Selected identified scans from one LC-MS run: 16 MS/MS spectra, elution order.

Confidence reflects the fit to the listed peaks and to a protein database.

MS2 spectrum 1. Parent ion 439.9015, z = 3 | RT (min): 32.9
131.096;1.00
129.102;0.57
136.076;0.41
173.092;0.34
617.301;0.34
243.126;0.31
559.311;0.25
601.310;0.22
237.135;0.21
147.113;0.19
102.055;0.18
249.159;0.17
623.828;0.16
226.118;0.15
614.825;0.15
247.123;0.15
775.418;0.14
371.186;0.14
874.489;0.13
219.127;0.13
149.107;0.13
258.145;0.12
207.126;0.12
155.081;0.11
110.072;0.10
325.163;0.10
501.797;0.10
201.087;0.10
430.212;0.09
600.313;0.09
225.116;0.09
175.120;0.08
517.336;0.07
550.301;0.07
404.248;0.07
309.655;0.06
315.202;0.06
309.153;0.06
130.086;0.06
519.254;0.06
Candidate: AEDKVEELKEK
Reliability: 0.99
Fragment annotation: 147.11 (y1), 404.25 (y3), 517.34 (y4), 775.42 (y6), 874.49 (y7), 501.80 (y8++), 559.31 (y9++), 623.83 (y10++), 201.09 (b2), 129.10 (y1-H2O), 130.09 (y1-NH3), 258.15 (y2-H2O), 550.30 (y9-H2O++), 614.83 (y10-H2O++), 173.09 (a2), 102.06 (imm. E)

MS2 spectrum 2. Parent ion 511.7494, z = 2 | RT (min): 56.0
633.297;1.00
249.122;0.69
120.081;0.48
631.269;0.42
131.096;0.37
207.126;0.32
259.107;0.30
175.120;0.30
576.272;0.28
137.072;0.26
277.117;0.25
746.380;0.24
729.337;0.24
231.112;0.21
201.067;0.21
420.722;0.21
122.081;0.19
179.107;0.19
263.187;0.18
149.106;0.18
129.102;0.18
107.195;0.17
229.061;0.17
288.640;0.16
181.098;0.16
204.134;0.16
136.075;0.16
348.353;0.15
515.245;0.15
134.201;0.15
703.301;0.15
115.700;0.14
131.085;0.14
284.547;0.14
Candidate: EFIGSGEQR
Reliability: 0.95
Fragment annotation: 175.12 (y1), 576.27 (y5), 288.64 (y5++), 633.30 (y6), 746.38 (y7), 277.12 (b2), 259.11 (b2-H2O), 249.12 (a2), 120.08 (imm. F)

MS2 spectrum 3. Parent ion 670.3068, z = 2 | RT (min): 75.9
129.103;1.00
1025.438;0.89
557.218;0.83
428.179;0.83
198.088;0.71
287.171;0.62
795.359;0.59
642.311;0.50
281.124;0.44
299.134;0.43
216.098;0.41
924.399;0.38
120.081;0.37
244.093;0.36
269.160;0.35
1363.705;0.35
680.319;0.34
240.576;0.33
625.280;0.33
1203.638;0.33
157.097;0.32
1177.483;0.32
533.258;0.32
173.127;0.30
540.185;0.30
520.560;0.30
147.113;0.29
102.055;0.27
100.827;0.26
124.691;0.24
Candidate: GTGVTEDFEEQK
Reliability: 0.99
Fragment annotation: 147.11 (y1), 533.26 (y4), 680.32 (y5), 795.36 (y6), 924.40 (y7), 1025.44 (y8), 216.10 (b3), 129.10 (y1-H2O), 198.09 (b3-H2O), 102.06 (imm. E), 120.08 (imm. F)

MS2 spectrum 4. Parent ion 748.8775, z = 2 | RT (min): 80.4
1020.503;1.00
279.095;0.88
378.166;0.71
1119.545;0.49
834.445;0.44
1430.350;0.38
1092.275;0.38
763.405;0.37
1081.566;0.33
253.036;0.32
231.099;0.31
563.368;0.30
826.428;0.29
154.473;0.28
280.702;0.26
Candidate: YDVVGEAGPPEHVK
Reliability: 0.90
Fragment annotation: 763.41 (y7), 834.45 (y8), 1020.50 (y10), 279.10 (b2), 378.17 (b3)

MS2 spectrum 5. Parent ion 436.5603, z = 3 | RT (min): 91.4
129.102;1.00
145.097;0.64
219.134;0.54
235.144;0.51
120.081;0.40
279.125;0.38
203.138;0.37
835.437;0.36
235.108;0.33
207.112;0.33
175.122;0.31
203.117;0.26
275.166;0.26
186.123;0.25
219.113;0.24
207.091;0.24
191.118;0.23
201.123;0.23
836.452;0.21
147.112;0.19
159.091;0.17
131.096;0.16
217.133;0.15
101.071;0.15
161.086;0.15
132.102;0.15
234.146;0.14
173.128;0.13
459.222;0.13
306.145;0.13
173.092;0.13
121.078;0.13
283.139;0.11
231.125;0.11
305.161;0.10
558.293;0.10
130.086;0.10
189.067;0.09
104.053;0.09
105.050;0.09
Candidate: TADGKPFVDVMK
Reliability: 0.90
Fragment annotation: 147.11 (y1), 835.44 (y7), 173.09 (b2), 129.10 (y1-H2O), 130.09 (y1-NH3), 145.10 (a2), 104.05 (imm. M), 120.08 (imm. F)

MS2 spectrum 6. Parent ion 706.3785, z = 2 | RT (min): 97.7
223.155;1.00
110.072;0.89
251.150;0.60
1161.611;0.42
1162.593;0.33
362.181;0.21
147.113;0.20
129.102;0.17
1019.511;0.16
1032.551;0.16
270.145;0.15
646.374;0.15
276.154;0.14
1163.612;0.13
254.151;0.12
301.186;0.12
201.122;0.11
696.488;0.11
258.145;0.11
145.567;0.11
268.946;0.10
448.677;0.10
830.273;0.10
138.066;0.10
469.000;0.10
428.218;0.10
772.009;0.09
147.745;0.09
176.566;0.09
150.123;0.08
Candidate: HIESGLEGLTVEK
Reliability: 0.90
Fragment annotation: 147.11 (y1), 276.15 (y2), 646.37 (y6), 1032.55 (y10), 1161.61 (y11), 251.15 (b2), 129.10 (y1-H2O), 258.15 (y2-H2O), 362.18 (b3-H2O), 1019.51 (b10-H2O), 223.16 (a2), 201.12 (TV internal), 110.07 (imm. H)

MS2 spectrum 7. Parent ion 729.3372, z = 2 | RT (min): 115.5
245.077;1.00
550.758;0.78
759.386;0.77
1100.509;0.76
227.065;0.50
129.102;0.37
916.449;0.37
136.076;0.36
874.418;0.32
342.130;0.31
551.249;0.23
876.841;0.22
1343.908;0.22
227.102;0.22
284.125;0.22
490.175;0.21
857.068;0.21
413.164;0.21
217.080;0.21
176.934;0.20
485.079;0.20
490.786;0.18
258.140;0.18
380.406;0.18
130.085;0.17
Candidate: EDIPEDPTGELDK
Reliability: 0.90
Fragment annotation: 759.39 (y7), 874.42 (y8), 1100.51 (y10), 550.76 (y10++), 245.08 (b2), 129.10 (y1-H2O), 130.09 (y1-NH3), 227.07 (b2-H2O), 217.08 (a2), 227.10 (PE internal), 342.13 (PED internal)

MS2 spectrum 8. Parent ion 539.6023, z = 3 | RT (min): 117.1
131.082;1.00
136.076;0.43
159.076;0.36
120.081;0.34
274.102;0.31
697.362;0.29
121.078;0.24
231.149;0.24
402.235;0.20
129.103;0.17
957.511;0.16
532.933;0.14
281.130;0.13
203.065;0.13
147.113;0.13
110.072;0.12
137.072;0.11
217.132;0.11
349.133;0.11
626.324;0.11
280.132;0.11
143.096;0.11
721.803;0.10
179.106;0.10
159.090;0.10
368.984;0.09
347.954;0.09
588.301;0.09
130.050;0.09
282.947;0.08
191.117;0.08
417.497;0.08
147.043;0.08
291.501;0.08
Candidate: SASDAIDFIASHPSAK
Reliability: 0.90
Fragment annotation: 147.11 (y1), 402.24 (y4), 626.32 (y6), 697.36 (y7), 957.51 (y9), 159.08 (b2), 129.10 (y1-H2O), 131.08 (a2), 203.07 (SD internal), 274.10 (ASD internal), 110.07 (imm. H), 120.08 (imm. F)

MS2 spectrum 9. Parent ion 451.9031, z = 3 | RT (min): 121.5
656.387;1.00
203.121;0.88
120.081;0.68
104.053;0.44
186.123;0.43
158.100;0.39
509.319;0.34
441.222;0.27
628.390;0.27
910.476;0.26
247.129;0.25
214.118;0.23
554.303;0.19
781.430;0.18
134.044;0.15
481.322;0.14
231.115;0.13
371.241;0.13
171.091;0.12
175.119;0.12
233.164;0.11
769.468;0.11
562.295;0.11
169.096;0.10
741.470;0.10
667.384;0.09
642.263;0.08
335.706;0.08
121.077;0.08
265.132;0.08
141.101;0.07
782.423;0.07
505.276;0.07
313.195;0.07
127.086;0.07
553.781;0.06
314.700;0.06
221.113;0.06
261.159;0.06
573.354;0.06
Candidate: MVNVENLIHER
Reliability: 0.99
Fragment annotation: 175.12 (y1), 441.22 (y3), 221.11 (y3++), 554.30 (y4), 667.38 (y5), 781.43 (y6), 910.48 (y7), 505.28 (y8++), 562.30 (y9++), 231.12 (b2), 553.78 (y9-NH3++), 203.12 (a2), 104.05 (imm. M)

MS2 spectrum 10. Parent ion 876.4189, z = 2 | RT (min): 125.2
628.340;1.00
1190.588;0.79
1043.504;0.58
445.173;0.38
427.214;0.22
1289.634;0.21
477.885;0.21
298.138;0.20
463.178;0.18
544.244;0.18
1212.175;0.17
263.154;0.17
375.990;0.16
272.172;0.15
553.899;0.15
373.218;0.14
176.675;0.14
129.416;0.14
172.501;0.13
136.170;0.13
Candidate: ESVM[Oxidation]VFSDNVPGTTPR
Reliability: 0.90
Fragment annotation: 272.17 (y2), 373.22 (y3), 628.34 (y6), 1043.50 (y10), 1190.59 (y11), 1289.63 (y12), 463.18 (b4), 298.14 (b3-H2O), 445.17 (b4-H2O), 544.24 (b5-H2O)

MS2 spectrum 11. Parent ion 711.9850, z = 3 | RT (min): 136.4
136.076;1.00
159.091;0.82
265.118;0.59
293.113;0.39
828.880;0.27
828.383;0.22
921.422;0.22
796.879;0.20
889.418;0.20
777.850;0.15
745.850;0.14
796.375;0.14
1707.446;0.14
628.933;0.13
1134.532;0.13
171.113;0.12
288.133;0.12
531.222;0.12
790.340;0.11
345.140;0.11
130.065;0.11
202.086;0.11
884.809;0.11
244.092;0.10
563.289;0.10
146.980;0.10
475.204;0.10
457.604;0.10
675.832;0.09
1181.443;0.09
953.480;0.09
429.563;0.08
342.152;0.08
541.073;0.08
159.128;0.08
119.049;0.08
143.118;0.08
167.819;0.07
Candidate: YEWTGGEIGHDVYFSM[Oxidation]AR
Reliability: 0.90
Fragment annotation: 790.34 (y6), 889.42 (y7), 777.85 (y14++), 828.38 (y15++), 921.42 (y16++), 293.11 (b2), 563.29 (y5-CH4SO), 1134.53 (y10-CH4SO), 745.85 (y14-CH4SO++), 796.38 (y15-CH4SO++), 265.12 (a2), 143.12 (IG-CO internal), 171.11 (IG internal), 244.09 (GGE internal), 288.13 (WT internal), 345.14 (TGGE internal), 136.08 (imm. Y), 159.09 (imm. W), 796.88 (y15-CH4SO++ M+1), 828.88 (y15++ M+1)

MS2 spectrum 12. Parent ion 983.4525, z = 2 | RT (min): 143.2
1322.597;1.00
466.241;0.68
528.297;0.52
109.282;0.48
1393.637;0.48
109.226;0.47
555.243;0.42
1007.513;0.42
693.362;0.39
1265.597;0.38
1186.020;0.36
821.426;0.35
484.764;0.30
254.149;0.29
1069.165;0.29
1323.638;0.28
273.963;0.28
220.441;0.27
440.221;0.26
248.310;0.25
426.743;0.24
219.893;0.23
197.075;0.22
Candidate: ATVDDAAGEEWQGAVGSFR
Reliability: 0.90
Fragment annotation: 466.24 (y4), 693.36 (y7), 821.43 (y8), 1007.51 (y9), 1265.60 (y11), 1322.60 (y12), 1393.64 (y13), 254.15 (b3-H2O), 555.24 (b6-H2O)

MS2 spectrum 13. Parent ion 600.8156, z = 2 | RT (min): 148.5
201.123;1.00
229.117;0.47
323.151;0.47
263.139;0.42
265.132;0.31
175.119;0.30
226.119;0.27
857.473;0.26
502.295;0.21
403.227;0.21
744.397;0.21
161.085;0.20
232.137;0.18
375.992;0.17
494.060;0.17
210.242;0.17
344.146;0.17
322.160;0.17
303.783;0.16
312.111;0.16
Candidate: DLDLNQVLDR
Reliability: 0.99
Fragment annotation: 175.12 (y1), 403.23 (y3), 502.30 (y4), 744.40 (y6), 857.47 (y7), 229.12 (b2), 344.15 (b3), 201.12 (a2)

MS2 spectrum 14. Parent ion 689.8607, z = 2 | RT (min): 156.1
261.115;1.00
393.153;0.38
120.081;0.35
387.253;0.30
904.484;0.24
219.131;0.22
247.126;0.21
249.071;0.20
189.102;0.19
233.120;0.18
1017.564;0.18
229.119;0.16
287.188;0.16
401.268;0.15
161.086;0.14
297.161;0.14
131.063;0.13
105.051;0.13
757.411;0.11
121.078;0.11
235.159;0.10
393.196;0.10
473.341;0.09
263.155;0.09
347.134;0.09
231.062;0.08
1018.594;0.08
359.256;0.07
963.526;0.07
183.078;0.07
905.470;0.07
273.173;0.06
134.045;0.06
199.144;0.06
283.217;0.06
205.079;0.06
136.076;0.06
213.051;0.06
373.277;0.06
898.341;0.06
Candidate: KLISDAEFLLDD
Reliability: 0.90
Fragment annotation: 134.05 (y1), 249.07 (y2), 757.41 (b7), 904.48 (b8), 1017.56 (b9), 231.06 (y2-H2O), 120.08 (imm. F)

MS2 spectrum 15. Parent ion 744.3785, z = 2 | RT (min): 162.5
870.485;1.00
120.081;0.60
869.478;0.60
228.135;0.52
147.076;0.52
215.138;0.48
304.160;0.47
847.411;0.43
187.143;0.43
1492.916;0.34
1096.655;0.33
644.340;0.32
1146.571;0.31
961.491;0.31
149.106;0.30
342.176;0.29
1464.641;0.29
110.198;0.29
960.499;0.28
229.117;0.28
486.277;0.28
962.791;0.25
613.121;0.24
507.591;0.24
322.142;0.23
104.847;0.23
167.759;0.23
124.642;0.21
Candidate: INNWLESVIDER
Reliability: 0.90
Fragment annotation: 304.16 (y2), 847.41 (y7), 960.50 (y8), 1146.57 (y9), 228.14 (b2), 342.18 (b3)

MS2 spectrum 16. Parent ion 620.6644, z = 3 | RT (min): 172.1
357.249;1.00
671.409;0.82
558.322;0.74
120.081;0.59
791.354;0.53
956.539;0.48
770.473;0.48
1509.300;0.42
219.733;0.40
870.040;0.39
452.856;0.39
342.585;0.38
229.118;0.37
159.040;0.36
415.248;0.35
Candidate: EAQEYGLIDAVISNPLK
Reliability: 0.90
Fragment annotation: 357.25 (y3), 558.32 (y5), 671.41 (y6), 770.47 (y7), 956.54 (y9), 791.35 (b7), 229.12 (ID internal)

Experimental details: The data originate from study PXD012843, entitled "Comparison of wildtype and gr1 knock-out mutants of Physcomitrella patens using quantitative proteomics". Sampled organism(s): Physcomitrium patens. The study asks how loss of the plastid/mitochondrial glutathione reductase GR1 affects the moss proteome and redox balance. Wild-type background (redox sensor line) and gr1 knockout protonema were metabolically labelled with 15N and mixed, under low light or after 1 h of high light, with one label swap per light condition. The sample: material: protonema; treatment: low light; mixed genotypes: wild type background (plastid roGFP2 sensor line) and gr1 knockout. The peptides come from proteins digested with trypsin. MS2 spectra: HCD, acquired on Q Exactive.